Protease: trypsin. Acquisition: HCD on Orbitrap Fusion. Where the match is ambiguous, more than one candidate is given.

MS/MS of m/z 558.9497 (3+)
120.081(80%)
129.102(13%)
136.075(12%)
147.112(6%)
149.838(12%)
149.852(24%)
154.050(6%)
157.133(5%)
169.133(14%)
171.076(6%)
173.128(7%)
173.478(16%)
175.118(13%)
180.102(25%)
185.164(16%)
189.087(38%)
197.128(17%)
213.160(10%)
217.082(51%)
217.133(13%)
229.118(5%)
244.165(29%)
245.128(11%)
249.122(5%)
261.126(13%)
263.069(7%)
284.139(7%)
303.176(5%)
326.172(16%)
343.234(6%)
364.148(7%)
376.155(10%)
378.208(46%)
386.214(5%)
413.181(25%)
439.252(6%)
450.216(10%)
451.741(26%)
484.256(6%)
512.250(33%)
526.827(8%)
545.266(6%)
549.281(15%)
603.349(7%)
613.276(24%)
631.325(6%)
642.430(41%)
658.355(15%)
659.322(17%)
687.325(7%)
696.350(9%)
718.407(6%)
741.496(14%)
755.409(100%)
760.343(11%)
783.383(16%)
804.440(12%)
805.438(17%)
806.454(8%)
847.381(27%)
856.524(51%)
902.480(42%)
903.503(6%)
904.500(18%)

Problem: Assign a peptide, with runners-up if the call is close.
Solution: FPVEIK[GG]SFYM[Oxidation]QR
Estimated confidence: very high
Other contenders: none found

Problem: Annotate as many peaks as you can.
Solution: Imm-F = 120.081; Imm-Y = 136.075; y1 = 175.118; a2 = 217.133; b2 = 245.128; y2 = 303.176; y3-CH4SO = 386.214; y3 = 450.216; y7++ = 545.266; y4-CH4SO = 549.281; y4 = 613.276; y5-CH4SO = 696.350; y5 = 760.343; y6-CH4SO = 783.383; y6 = 847.381
Probable second peptide in the scan: SEFPWEVPK [z=2] - y1 = 147.112; b2 = 217.082; y2 = 244.165; y3 = 343.234; b3 = 364.148; y5 = 658.355; y6 = 755.409; y7 = 902.480